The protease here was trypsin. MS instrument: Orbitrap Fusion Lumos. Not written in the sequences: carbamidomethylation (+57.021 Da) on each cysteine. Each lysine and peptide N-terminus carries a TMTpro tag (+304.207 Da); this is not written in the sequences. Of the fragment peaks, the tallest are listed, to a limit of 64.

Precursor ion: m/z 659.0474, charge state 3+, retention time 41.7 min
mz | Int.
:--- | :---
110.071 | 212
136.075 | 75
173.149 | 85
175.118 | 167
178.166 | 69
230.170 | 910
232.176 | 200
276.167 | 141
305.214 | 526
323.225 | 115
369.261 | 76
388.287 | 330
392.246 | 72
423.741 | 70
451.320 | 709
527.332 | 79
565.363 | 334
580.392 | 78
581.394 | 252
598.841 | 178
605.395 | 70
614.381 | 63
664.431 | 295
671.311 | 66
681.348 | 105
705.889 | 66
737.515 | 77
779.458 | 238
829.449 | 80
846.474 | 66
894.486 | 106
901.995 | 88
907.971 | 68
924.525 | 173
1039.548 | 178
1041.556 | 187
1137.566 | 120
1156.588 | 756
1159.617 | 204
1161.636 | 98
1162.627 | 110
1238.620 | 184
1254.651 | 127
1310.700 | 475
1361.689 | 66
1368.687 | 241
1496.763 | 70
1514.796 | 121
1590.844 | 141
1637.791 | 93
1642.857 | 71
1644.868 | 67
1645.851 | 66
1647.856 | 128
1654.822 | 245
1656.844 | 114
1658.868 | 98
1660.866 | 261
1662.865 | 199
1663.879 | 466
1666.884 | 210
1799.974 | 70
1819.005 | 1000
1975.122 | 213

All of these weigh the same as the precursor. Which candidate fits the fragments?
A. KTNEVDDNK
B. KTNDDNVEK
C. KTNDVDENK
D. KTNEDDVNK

It is D, KTNEDDVNK.

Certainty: confident, 99%
Interpreted peaks: 451.320 y_1 | 565.363 y_2 | 664.431 y_3 | 779.458 y_4 | 894.486 y_5 | 1137.566 y_7 | 1238.620 y_8 | 737.515 b_1 | 369.261 b_1++ | 598.841 b_5++ | 705.889 b_7++ | 1975.122 prec | 305.214 whole tag